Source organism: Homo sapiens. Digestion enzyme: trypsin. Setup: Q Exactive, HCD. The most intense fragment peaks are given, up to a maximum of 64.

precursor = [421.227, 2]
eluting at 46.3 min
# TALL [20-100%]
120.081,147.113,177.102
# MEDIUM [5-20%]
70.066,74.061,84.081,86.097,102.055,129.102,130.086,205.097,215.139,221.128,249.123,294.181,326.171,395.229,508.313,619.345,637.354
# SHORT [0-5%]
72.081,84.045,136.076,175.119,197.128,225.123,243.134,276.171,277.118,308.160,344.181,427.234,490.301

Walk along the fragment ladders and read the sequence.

Precursor m/z 421.227, charge 2+, neutral mass 840.439 Da.

y fragments, read from the C-terminus, starting with one water and one proton (19.018):
y1 147.113: +128.095 = K
y2 294.181: +147.068 = F
y3 395.229: +101.048 = T
y4 508.313: +113.084 = L/I
y5 637.354: +129.041 = E
What is left from the last y ion to MH+: 204.09 = perhaps F + G (order unknown)

Result: [204.09 Da]ELTFK, incomplete where a mass is shown. Any L could be I.

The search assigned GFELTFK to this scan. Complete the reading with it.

204.09 = GF (calculated 204.090)
Total: 840.438 Da calculated, 840.439 Da from the precursor.

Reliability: 0.99
Peak assignments: [(74.06, "immonium T"), (84.05, "immonium E-18"), (84.08, "immonium K-17"), (86.10, "immonium L/I"), (102.06, "immonium E"), (120.08, "immonium F"), (129.10, "y(1)-18"), (130.09, "y(1)-17"), (147.11, "y(1)"), (177.10, "a(2)"), (197.13, "internal-LT-18"), (205.10, "b(2)"), (215.14, "internal-LT"), (221.13, "internal-TF-28"), (225.12, "internal-EL-18"), (243.13, "internal-EL"), (249.12, "internal-TF"), (276.17, "y(2)-18"), (277.12, "internal-FE"), (294.18, "y(2)"), (326.17, "internal-ELT-18"), (344.18, "internal-ELT"), (395.23, "y(3)"), (490.30, "y(4)-18"), (508.31, "y(4)"), (619.35, "y(5)-18"), (637.35, "y(5)")]